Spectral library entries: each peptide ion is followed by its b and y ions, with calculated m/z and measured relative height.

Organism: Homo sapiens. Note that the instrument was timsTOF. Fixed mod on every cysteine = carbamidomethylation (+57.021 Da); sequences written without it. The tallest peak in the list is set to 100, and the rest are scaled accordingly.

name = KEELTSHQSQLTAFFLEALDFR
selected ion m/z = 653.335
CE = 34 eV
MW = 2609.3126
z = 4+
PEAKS
mz[258.14]=77 <b(2)>,
mz[301.16]=34 <b(5)(2+)>,
mz[322.19]=41 <y(2)>,
mz[437.21]=100 <y(3)>,
mz[520.75]=52 <b(9)(2+)>,
mz[550.30]=29 <y(4)>,
mz[584.78]=37 <b(10)(2+)>,
mz[621.34]=77 <y(5)>,
mz[641.33]=49 <b(11)(2+)>,
mz[691.85]=68 <b(12)(2+)>,
mz[727.37]=88 <b(13)(2+)>,
mz[750.38]=76 <y(6)>,
mz[800.90]=59 <b(14)(2+)>,
mz[863.46]=76 <y(7)>,
mz[874.44]=40 <b(15)(2+)>,
mz[953.47]=53 <b(8)>,
mz[1010.53]=30 <y(8)>,
mz[1031.02]=37 <b(18)(2+)>

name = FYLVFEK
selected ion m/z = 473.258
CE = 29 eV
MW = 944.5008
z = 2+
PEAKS
mz[311.14]=22 <b(2)>,
mz[423.22]=100 <y(3)>,
mz[522.29]=44 <y(4)>,
mz[635.38]=38 <y(5)>,
mz[798.44]=46 <y(6)>

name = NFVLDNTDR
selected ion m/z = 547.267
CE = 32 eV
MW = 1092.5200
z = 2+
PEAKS
mz[262.12]=29 <b(2)>,
mz[361.19]=29 <b(3)>,
mz[391.19]=41 <y(3)>,
mz[505.24]=76 <y(4)>,
mz[620.26]=72 <y(5)>,
mz[703.34]=11 <b(6)>,
mz[733.35]=100 <y(6)>,
mz[832.42]=69 <y(7)>,
mz[979.48]=35 <y(8)>

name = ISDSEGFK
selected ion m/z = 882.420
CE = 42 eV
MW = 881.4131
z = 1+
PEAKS
mz[294.18]=87 <y(2)>,
mz[351.20]=100 <y(3)>,
mz[480.25]=71 <y(4)>,
mz[567.28]=87 <y(5)>,
mz[682.30]=67 <y(6)>,
mz[736.31]=43 <b(7)>,
mz[769.34]=97 <y(7)>

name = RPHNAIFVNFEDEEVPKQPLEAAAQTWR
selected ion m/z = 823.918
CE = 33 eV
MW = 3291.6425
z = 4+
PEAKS
mz[331.17]=74 <y(5)(2+)>,
mz[391.22]=48 <b(3)>,
mz[418.73]=31 <b(7)(2+)>,
mz[462.25]=66 <y(3)>,
mz[468.26]=59 <b(8)(2+)>,
mz[525.29]=61 <b(9)(2+)>,
mz[571.80]=66 <y(10)(2+)>,
mz[576.30]=50 <b(5)>,
mz[590.30]=43 <y(4)>,
mz[598.82]=72 <b(10)(2+)>,
mz[661.34]=100 <y(5)>,
mz[663.34]=31 <b(11)(2+)>,
mz[689.38]=64 <b(6)>,
mz[720.85]=40 <b(12)(2+)>,
mz[732.38]=53 <y(6)>,
mz[748.40]=75 <y(13)(2+)>,
mz[785.38]=63 <b(13)(2+)>,
mz[797.94]=59 <y(14)(2+)>,
mz[803.42]=23 <y(7)>,
mz[836.45]=15 <b(7)>,
mz[849.90]=52 <b(14)(2+)>,
mz[862.46]=6 <y(15)(2+)>,
mz[899.43]=23 <b(15)(2+)>,
mz[926.98]=37 <y(16)(2+)>,
mz[932.46]=41 <y(8)>,
mz[935.52]=26 <b(8)>,
mz[984.49]=41 <y(17)(2+)>,
mz[1012.01]=42 <b(17)(2+)>,
mz[1045.54]=6 <y(9)>,
mz[1049.02]=70 <y(18)(2+)>,
mz[1049.56]=76 <b(9)>,
mz[1076.03]=51 <b(18)(2+)>,
mz[1122.55]=32 <y(19)(2+)>,
mz[1124.56]=42 <b(19)(2+)>,
mz[1142.60]=24 <y(10)>,
mz[1181.10]=36 <b(20)(2+)>,
mz[1229.11]=41 <y(21)(2+)>

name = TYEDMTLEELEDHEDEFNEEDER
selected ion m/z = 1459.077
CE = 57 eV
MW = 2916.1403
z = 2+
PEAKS
mz[741.28]=61 <b(6)>,
mz[791.32]=100 <y(6)>,
mz[854.36]=65 <b(7)>,
mz[1112.45]=39 <b(9)>,
mz[1563.58]=73 <y(12)>

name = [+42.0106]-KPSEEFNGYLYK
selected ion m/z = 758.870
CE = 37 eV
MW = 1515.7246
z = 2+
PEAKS
mz[310.18]=94 <y(2)>,
mz[355.20]=82 <b(3)>,
mz[484.24]=100 <b(4)>,
mz[757.39]=35 <y(6)>,
mz[760.35]=88 <b(6)>,
mz[1162.54]=28 <y(9)>,
mz[1249.57]=56 <y(10)>

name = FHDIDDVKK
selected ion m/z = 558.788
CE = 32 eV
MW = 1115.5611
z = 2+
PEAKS
mz[275.21]=20 <y(2)>,
mz[285.13]=31 <b(2)>,
mz[374.28]=22 <y(3)>,
mz[400.16]=13 <b(3)>,
mz[489.30]=13 <y(4)>,
mz[513.25]=25 <b(4)>,
mz[604.33]=27 <y(5)>,
mz[628.27]=16 <b(5)>,
mz[717.41]=23 <y(6)>,
mz[743.30]=34 <b(6)>,
mz[832.44]=100 <y(7)>,
mz[842.37]=17 <b(7)>,
mz[969.50]=14 <y(8)>,
mz[970.46]=25 <b(8)>

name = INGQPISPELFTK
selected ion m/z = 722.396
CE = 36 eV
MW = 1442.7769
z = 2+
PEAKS
mz[395.23]=100 <y(3)>,
mz[413.21]=65 <b(4)>,
mz[637.36]=19 <y(5)>,
mz[734.41]=35 <y(6)>,
mz[821.44]=43 <y(7)>,
mz[934.52]=46 <y(8)>,
mz[1031.58]=23 <y(9)>,
mz[1216.66]=14 <y(11)>,
mz[1330.70]=25 <y(12)>